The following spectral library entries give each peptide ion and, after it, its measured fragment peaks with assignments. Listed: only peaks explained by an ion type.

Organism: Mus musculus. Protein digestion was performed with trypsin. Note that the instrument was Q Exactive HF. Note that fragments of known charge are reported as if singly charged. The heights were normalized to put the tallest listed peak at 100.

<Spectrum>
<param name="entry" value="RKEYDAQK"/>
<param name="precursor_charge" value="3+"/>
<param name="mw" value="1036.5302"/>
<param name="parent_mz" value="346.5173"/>
<mass>143.107 147.113 268.177 285.203 337.666 414.249 461.236 692.339 1037.538</mass>
<RelativeIntensity>66 55 12 8 17 9 14 11 100</RelativeIntensity>
<assignment>"b2++" "y1+" "b2-NH3+" "b2+" "b5-H2O++" "b3+" "y4+" "b5+" "precursor+"</assignment>
</Spectrum>
Reliability: 98%

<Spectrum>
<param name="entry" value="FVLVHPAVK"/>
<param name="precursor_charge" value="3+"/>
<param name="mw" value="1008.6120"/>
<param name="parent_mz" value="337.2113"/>
<mass>141.102 143.118 147.112 169.097 171.113 185.165 207.639 213.160 219.149 235.119 237.134 246.181 247.143 268.165 276.168 317.219 325.702 350.218 382.244 405.224 414.271 551.330 650.396</mass>
<RelativeIntensity>6 33 28 18 7 65 8 10 58 13 16 21 4 21 31 7 4 21 15 8 100 31 26</RelativeIntensity>
<assignment>"internal PA-CO" "internal AV-CO" "y1+" "internal PA" "internal AV" "internal VL-CO" "y4++" "internal VL" "a2+" "internal HP" "internal VH" "y2+" "b2+" "internal PAV" "y5++" "y3+" "y6++" "internal LVH" "y7++" "internal VHPA" "y4+" "y5+" "y6+"</assignment>
</Spectrum>
Reliability: 99%